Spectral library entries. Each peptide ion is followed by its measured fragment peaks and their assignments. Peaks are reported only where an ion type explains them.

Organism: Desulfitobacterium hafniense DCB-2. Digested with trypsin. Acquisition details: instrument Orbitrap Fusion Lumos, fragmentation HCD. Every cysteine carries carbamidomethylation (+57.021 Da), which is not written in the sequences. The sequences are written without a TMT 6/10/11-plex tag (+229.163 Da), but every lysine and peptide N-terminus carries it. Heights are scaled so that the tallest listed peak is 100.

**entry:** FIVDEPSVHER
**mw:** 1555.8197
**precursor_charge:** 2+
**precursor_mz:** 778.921
#MZ,Intensity,assignment
110.072,77,imm. H
175.120,35,y1
230.171,100,cleaved tag
377.241,25,b1
490.323,12,b2
704.423,26,b4
724.376,24,y6
853.420,18,y7
$$$$
Match confidence: 0.98

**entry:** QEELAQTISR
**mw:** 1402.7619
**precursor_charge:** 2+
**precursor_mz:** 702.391
#MZ,Intensity,assignment
158.093,11,y1-NH3
175.120,31,y1
230.171,100,cleaved tag
245.126,15,y2-NH3
262.152,8,y2
330.236,13,a1
358.231,19,b1
487.274,17,b2
588.322,9,a3
616.317,47,b3
675.380,10,y6
693.385,13,precursor-H2O(2+)
729.401,44,b4
788.466,18,y7
800.439,42,b5
917.508,21,y8
928.498,29,b6
1011.534,12,b7-H2O
1029.545,14,b7
1046.552,23,y9
$$$$
Match confidence: 0.99